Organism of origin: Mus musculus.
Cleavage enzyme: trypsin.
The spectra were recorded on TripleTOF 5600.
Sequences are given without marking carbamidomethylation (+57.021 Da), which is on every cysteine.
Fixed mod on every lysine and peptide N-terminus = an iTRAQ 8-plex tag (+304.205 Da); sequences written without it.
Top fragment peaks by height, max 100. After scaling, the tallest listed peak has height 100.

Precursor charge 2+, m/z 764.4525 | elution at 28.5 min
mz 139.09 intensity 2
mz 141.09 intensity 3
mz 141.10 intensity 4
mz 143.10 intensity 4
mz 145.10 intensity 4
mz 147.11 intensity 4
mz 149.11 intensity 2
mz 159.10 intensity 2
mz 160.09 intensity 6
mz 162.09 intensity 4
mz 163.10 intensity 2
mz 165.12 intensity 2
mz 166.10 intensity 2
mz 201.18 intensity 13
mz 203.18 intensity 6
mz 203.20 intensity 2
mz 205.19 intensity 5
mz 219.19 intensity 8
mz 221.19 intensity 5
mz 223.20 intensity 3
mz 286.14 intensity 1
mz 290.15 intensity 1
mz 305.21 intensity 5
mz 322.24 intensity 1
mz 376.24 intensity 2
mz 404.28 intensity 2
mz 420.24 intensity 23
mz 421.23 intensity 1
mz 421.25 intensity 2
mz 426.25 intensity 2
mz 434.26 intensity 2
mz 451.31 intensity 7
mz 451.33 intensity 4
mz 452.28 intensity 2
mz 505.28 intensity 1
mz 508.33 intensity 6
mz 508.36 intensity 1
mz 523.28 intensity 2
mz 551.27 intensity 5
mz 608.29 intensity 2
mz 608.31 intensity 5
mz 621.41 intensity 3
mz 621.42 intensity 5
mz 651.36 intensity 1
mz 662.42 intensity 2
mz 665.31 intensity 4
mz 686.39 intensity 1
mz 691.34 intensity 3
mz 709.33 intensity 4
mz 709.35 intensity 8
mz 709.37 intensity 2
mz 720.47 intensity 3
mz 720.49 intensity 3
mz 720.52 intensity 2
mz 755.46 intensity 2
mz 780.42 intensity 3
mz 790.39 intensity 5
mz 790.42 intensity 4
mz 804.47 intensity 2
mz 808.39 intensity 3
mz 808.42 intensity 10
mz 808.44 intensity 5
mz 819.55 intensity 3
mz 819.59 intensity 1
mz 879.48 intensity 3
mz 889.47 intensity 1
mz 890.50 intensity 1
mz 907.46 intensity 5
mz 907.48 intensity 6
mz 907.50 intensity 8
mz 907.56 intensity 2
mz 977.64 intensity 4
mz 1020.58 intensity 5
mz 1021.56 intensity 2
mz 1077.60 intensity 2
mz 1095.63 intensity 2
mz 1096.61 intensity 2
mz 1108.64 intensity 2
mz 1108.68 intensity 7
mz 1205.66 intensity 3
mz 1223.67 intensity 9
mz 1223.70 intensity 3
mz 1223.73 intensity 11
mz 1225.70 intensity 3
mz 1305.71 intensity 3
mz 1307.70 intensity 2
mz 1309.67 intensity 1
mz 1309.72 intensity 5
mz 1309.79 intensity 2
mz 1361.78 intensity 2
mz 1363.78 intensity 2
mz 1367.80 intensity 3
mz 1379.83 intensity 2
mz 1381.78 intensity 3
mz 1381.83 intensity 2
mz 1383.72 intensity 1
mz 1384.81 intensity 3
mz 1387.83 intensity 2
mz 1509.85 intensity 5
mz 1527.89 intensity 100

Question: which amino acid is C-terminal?
Lysine [K].

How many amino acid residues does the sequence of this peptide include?
The peptide has 9 residues.

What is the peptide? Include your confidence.
#1 DMGTVVLGK | 99%

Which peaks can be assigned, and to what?
b1: 420.24
a2: 523.28
b2: 551.27
b3: 608.31
y3: 621.42
b4-H2O: 691.34
b4: 709.35
y4: 720.49
p-H2O 2+: 755.46
a5: 780.42
b5-H2O: 790.39
b5: 808.42
y5: 819.55
b6-H2O: 889.47
b6: 907.48
y7: 977.64
b7: 1020.58
b8: 1077.60
y8: 1108.68

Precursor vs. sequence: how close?
The m/z calculates to 764.4549, so the error is -3.1 ppm.

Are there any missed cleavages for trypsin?
Missed cleavages: none.

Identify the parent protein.
Eukaryotic peptide chain release factor GTP-binding subunit ERF3B (Gspt2, Q149F3), residues 445 to 453; number of other genes with the same peptide: 1.